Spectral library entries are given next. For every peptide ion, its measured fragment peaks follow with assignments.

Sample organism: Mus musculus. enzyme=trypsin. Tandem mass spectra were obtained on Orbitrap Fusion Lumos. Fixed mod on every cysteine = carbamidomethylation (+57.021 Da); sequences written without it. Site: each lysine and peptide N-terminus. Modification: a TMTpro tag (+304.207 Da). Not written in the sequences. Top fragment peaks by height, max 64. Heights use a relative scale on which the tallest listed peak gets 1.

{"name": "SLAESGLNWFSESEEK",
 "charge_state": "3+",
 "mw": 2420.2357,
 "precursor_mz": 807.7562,
 "peaks": [[102.055, 0.116, "imm(E)"], [110.072, 0.090], [120.081, 0.282, "imm(F)"], [136.076, 0.064], [143.119, 0.050], [159.092, 1.000, "imm(W)"], [189.088, 0.078], [199.071, 0.060], [217.079, 0.074], [228.135, 0.057, "LN internal"], [230.172, 0.191], [231.100, 0.037], [273.136, 0.098, "NW-CO internal"], [289.137, 0.043], [301.131, 0.058, "NW internal"], [305.216, 0.149, "whole tag"], [306.162, 0.044], [323.228, 0.053], [353.211, 0.044], [372.188, 0.035, "SGLN internal"], [380.239, 0.037], [387.723, 0.062], [388.287, 0.061], [392.250, 0.155, "b1+"], [404.284, 0.039], [416.232, 0.155], [425.237, 0.041], [451.322, 0.521, "y1+"], [505.332, 0.239, "b2+"], [548.375, 0.049, "a3+"], [562.355, 0.065, "y2-H2O+"], [576.371, 0.344, "b3+"], [580.366, 0.396, "y2+"], [600.327, 0.034], [609.334, 0.039], [620.361, 0.051], [623.333, 0.074], [631.840, 0.135], [646.388, 0.116], [677.417, 0.054, "a4+"], [682.863, 0.037], [683.368, 0.037], [691.394, 0.045, "y3-H2O+"], [705.414, 0.422, "b4+"], [709.409, 0.198, "y3+"], [733.446, 0.055], [759.473, 0.089], [774.440, 0.050, "b5-H2O+"], [778.431, 0.043, "y4-H2O+"], [792.446, 0.213, "b5+"], [796.441, 0.304, "y4+"], [816.494, 0.051], [831.454, 0.131, "b6-H2O+"], [849.468, 0.750, "b6+"], [885.523, 0.058], [903.526, 0.051], [925.493, 0.088, "y5+"], [934.563, 0.085, "a7+"], [962.550, 0.296, "b7+"], [1012.516, 0.220, "y6+"], [1048.601, 0.068, "a8+"], [1058.585, 0.035, "b8-H2O+"], [1076.597, 0.521, "b8+"], [1159.580, 0.080, "y7+"]]}
Posterior probability: 99%